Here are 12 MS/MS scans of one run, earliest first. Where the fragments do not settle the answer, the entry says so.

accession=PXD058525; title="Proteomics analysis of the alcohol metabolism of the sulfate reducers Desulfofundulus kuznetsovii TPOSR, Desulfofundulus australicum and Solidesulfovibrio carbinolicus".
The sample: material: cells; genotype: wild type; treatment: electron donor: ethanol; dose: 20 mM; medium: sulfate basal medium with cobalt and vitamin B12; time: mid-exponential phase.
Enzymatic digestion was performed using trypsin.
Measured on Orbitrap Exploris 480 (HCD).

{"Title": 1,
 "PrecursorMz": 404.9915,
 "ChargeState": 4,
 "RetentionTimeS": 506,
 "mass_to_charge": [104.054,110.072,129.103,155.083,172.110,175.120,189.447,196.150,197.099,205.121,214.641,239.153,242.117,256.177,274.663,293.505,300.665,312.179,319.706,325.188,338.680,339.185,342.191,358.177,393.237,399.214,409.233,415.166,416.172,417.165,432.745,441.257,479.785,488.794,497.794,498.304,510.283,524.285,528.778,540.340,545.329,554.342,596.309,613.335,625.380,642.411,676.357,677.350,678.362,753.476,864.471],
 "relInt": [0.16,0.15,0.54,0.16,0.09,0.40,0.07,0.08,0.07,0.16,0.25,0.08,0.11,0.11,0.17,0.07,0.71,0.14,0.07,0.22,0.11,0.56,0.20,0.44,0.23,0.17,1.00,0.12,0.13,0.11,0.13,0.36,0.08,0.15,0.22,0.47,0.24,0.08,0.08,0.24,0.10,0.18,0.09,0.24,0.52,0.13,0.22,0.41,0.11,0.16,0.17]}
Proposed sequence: no confident match
Neutral mass: 1615.937 Da

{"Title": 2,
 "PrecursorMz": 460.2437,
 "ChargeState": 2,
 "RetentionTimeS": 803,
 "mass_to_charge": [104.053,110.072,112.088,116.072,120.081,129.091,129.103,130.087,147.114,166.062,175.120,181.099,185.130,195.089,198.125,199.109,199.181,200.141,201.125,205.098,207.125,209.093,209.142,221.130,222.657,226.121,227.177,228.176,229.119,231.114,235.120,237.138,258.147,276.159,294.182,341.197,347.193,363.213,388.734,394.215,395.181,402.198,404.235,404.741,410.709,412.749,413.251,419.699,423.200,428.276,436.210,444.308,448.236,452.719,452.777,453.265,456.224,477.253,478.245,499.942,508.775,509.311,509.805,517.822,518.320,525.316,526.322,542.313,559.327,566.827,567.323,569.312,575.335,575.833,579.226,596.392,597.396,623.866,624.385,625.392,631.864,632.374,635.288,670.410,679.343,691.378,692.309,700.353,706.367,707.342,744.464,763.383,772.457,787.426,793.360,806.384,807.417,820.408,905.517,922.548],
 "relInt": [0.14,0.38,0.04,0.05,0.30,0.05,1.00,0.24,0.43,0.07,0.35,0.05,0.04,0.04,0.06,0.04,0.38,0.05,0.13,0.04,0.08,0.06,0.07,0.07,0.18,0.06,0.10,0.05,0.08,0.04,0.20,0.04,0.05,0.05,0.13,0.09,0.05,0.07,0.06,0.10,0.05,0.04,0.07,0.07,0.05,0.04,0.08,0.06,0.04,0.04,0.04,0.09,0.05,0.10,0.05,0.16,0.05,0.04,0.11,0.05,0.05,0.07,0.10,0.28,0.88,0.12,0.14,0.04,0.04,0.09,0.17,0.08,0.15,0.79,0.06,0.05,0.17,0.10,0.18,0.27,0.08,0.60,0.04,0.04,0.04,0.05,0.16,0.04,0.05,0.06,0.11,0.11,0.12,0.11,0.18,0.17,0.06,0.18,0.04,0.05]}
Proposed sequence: not identified
Neutral mass: 918.473 Da

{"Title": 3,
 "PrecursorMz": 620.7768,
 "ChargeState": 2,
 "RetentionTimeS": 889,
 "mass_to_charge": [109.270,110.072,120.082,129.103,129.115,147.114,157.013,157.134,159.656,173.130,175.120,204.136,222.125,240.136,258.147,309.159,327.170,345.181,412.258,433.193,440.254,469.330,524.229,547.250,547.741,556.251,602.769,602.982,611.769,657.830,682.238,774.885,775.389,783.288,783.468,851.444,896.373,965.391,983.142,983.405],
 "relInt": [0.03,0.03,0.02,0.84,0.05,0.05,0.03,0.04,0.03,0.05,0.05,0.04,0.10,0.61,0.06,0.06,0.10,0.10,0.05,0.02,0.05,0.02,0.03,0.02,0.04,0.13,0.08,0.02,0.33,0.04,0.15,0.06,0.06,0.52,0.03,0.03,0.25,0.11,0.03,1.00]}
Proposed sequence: no confident match
Neutral mass: 1239.539 Da

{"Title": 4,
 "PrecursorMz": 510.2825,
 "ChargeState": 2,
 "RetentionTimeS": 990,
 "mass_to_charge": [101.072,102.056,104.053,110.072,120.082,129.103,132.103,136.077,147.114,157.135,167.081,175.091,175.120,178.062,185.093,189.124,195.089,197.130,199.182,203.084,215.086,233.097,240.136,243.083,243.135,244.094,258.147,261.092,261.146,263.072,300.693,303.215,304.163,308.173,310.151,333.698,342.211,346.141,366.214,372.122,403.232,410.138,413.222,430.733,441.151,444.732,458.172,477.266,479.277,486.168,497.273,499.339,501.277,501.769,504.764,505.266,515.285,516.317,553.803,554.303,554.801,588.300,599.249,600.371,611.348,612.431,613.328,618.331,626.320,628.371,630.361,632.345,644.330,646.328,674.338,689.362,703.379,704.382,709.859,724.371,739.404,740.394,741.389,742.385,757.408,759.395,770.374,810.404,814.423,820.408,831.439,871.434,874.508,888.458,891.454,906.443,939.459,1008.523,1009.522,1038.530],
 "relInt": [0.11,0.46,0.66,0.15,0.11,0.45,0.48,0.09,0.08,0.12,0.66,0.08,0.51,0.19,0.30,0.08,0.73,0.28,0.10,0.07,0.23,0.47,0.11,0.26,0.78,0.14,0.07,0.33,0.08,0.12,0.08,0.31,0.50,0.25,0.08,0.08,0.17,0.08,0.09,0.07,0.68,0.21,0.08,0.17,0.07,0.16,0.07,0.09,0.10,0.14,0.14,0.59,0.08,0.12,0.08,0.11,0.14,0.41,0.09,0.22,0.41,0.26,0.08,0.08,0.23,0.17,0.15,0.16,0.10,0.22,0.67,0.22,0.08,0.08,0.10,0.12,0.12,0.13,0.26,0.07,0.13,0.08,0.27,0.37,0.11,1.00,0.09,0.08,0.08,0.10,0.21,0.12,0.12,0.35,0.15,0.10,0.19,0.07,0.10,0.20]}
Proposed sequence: KEKEIMEI [fairly confident]
Molecular formula: C44H78N10O15S; Matched intensity: 22%; Neutral mass: 1018.550 Da; Stretches of unproven order: K3-E4
Peak identities: 132.103 = y1, 261.146 = y2, 891.454 = y7, 258.147 = b2, 515.285 = b4, 628.371 = b5, 888.458 = b7, 444.732 = b7(2+), 243.135 = y2-18, 240.136 = b2-18, 497.273 = b4-18, 611.348 = b5-17, 742.385 = b6-17, 871.434 = b7-17, 501.277 = precursor-18(2+), 501.769 = precursor-17(2+), 102.056 = Imm-E, 104.053 = Imm-M

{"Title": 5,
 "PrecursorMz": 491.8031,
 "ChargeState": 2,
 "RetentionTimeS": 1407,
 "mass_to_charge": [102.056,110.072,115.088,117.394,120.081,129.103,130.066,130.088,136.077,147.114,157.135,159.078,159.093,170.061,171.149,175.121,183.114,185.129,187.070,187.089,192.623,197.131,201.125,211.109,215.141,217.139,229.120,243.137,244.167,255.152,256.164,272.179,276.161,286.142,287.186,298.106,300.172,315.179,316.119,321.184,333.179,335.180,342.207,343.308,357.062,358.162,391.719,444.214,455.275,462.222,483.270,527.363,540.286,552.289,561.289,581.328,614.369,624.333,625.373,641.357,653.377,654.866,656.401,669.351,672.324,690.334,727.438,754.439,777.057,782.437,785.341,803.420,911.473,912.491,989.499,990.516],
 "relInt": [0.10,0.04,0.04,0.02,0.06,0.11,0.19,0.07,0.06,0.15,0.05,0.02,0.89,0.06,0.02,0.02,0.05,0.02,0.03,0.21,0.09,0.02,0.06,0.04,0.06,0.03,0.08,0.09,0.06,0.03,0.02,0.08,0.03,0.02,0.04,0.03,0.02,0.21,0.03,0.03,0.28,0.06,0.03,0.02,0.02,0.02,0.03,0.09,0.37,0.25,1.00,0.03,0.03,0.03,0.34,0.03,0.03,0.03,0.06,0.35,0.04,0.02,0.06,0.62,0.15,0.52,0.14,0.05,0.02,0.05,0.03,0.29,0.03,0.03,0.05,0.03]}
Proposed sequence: AAIAEGILPK [tentative]
Neutral mass: 981.592 Da
Peak identities: 147.114 = y1, 244.167 = y2, 527.363 = y5, 656.401 = y6, 727.438 = y7, 256.164 = b3, 129.103 = y1-18, 130.088 = y1-17, 115.088 = a2, 102.056 = Imm-E
Likely also present: RGTPAWLEVEGEK (3+), giving 315.179 = b3, 333.179 = y3, 462.222 = y4, 483.270 = b5, 561.289 = y5, 669.351 = b6, 690.334 = y6, 782.437 = b7, 803.420 = y7, 911.473 = b8, 989.499 = y8

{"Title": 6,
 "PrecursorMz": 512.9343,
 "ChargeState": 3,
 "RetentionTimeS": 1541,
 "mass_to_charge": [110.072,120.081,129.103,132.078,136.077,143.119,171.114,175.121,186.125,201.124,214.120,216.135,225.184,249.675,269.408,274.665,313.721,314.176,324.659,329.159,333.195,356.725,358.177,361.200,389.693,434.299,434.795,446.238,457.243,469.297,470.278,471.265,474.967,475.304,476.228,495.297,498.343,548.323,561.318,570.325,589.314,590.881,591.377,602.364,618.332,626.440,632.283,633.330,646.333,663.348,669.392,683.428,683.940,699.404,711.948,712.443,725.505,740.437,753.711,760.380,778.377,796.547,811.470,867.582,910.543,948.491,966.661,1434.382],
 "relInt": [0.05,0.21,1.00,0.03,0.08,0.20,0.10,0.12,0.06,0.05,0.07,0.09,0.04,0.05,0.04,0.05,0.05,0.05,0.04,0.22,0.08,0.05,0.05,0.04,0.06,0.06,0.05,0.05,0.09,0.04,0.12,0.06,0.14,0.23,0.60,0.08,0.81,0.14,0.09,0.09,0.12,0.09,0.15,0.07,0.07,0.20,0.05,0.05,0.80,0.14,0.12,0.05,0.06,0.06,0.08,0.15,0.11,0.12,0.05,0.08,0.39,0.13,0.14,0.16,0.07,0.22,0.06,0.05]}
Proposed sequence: unassigned
Neutral mass: 1535.781 Da
Part of the spectrum fits: LGGKDVVAAVKPLLR (3+), giving 171.114 = b2, 175.121 = y1, 498.343 = y4, 570.325 = b6, 669.392 = b7, 725.505 = y6, 811.470 = b9, 867.582 = y8

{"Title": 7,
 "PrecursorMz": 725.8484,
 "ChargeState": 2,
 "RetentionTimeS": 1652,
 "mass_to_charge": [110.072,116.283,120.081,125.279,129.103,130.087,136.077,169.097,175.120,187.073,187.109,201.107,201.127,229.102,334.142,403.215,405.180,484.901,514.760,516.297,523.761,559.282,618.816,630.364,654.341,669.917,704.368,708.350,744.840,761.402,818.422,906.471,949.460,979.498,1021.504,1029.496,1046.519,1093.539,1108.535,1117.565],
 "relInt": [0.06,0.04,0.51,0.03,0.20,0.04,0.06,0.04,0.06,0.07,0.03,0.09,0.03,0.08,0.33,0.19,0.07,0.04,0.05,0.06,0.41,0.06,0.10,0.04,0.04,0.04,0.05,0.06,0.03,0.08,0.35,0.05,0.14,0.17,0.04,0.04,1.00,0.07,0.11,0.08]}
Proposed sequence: none found
Neutral mass: 1449.682 Da

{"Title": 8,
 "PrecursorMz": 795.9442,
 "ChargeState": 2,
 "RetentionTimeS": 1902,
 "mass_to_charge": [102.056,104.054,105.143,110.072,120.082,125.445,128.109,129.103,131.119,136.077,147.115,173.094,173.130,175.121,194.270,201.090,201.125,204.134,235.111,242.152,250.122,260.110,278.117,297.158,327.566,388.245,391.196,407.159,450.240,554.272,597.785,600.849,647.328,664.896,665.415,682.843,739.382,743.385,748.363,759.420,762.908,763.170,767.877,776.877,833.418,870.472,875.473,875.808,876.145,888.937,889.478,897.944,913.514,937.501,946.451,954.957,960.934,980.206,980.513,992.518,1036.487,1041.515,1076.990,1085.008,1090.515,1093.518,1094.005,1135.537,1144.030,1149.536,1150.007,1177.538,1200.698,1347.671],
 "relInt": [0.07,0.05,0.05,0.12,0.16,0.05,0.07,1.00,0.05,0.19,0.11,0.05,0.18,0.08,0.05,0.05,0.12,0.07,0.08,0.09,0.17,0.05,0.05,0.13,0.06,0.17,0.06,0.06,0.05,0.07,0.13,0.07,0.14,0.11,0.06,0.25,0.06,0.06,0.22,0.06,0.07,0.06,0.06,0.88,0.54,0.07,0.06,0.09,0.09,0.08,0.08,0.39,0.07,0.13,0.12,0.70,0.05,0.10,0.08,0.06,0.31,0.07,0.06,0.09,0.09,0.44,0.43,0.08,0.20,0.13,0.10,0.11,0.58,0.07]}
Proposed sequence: not identified
Neutral mass: 1589.874 Da

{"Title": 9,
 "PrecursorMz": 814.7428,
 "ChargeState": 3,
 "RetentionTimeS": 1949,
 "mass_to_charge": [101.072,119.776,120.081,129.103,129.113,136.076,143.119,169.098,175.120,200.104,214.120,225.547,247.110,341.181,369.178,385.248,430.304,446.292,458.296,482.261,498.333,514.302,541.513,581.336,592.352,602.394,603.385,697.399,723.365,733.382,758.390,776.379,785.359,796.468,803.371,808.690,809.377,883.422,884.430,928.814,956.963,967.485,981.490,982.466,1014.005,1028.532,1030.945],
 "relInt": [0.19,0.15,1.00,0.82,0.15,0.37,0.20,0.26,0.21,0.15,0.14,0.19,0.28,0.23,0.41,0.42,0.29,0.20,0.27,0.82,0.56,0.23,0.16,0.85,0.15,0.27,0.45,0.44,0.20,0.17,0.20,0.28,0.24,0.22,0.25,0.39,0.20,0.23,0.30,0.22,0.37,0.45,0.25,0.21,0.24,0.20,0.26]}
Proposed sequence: unidentified
Neutral mass: 2441.207 Da

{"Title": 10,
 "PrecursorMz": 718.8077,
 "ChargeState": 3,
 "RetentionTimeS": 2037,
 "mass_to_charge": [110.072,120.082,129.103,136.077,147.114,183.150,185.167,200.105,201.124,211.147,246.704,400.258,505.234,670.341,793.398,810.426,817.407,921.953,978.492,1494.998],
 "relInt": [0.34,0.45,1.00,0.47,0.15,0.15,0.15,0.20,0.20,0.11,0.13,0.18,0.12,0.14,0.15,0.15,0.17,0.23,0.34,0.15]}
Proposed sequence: unassigned
Neutral mass: 2153.401 Da

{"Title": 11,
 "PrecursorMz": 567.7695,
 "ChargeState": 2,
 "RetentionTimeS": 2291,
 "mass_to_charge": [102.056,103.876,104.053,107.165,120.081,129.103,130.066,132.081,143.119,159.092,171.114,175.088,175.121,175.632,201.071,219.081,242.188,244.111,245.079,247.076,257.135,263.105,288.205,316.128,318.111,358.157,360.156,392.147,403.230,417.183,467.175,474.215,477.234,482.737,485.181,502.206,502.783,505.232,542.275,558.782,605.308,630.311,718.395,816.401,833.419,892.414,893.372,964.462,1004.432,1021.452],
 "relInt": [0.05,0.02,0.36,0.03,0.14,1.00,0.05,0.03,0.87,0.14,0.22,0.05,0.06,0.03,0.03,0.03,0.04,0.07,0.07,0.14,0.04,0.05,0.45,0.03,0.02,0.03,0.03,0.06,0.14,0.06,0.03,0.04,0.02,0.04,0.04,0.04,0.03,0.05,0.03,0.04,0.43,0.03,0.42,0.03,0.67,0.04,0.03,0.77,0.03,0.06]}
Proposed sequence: unidentified
Neutral mass: 1133.524 Da

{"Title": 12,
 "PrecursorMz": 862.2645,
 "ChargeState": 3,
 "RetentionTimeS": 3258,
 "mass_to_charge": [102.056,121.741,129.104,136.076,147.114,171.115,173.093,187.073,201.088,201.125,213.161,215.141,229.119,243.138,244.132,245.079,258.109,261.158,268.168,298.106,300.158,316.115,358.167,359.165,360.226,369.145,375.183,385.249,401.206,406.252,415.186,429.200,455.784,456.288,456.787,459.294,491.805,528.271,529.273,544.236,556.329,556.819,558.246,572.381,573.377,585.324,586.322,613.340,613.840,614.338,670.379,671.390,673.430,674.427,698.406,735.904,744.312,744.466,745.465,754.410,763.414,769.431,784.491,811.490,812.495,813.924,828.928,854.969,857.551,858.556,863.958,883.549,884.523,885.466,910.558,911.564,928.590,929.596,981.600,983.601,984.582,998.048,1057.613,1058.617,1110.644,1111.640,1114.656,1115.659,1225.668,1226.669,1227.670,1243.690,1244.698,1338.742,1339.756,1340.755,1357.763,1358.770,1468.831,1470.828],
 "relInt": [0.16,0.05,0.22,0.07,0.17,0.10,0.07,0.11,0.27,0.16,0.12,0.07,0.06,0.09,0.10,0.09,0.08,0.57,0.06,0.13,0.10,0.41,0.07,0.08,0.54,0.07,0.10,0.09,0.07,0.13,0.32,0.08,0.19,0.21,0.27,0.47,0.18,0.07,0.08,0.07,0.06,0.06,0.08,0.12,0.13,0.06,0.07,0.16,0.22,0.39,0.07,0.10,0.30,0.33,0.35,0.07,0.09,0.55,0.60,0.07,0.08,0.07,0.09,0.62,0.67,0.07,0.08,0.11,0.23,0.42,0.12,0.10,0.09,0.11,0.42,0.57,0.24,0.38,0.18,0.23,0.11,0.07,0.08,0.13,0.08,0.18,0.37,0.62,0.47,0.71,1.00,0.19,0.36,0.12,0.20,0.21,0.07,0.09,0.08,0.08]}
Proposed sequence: no reliable match
Neutral mass: 2583.772 Da
Part of the spectrum fits: MSRPLLIVAEDIEGEALATLVVNK (3+), giving 147.114 = y1, 261.158 = y2, 360.226 = y3, 375.183 = b3, 459.294 = y4, 698.406 = b6, 744.466 = y7, 811.490 = b7, 857.551 = y8, 910.558 = b8, 1225.668 = b11, 1243.690 = y12, 1338.742 = b12